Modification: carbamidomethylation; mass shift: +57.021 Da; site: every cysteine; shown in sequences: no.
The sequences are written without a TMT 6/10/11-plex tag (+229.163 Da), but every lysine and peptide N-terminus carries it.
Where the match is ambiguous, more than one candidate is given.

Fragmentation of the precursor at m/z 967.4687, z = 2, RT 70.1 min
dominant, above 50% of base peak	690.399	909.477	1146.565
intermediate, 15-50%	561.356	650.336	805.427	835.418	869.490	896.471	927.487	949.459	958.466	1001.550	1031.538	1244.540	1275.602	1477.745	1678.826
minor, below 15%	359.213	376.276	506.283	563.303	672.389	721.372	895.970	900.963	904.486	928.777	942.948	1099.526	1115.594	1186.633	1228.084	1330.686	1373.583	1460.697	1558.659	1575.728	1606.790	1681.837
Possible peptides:
1) EFGSANT(ph)IDEANK (99%)
PTMs: phosphorylation on T7; Chemical formula: C74[13C]8H131N18[15N]2O31P; Theoretical neutral mass: 1932.9236 Da; Mass error: -0.4 ppm; Bonds covered: 10 of 12; Species: Plasmodium falciparum; Measured neutral mass: 1932.923 Da; Residues the ladder does not order: T7-I8, A11-N12
Assignments: 690.399 (y4), 1146.565 (b9-H3PO4), 805.427 (y5), 1031.538 (b8-H3PO4), 958.466 (prec-H2O++), 1244.540 (b9), 561.356 (y3), 1001.550 (y7-H3PO4), 835.418 (b6), 1477.745 (y12-H3PO4), 1275.602 (b10-H3PO4), 650.336 (b4), 721.372 (b5), 672.389 (y4-H2O), 1115.594 (y8-H3PO4), 1330.686 (y11-H3PO4), 563.303 (b3), 1558.659 (b12), 1099.526 (y7), 1186.633 (y9-H3PO4), 506.283 (b2), 1373.583 (b10), 1575.728 (y12), 1460.697 (b12-H3PO4), 376.276 (y1), 359.213 (b1)

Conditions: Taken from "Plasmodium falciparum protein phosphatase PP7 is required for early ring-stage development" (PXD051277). Organism(s): Plasmodium falciparum 3D7. The sample: strain: 3D7 DiCre PP7-HA:loxP; material: schizonts (saponin-lysed parasite pellet); medium: RPMI 1640 with Albumax II in human erythrocytes; extract: SMOAC phosphopeptide enrichment, basic reversed-phase fractionation; tmt channels: vehicle (DMSO) vs rapamycin-induced PP7 disruption, 5 each; fraction: fraction 4. Protease used: trypsin. Precursors were fragmented using CID; instrument: Orbitrap Eclipse.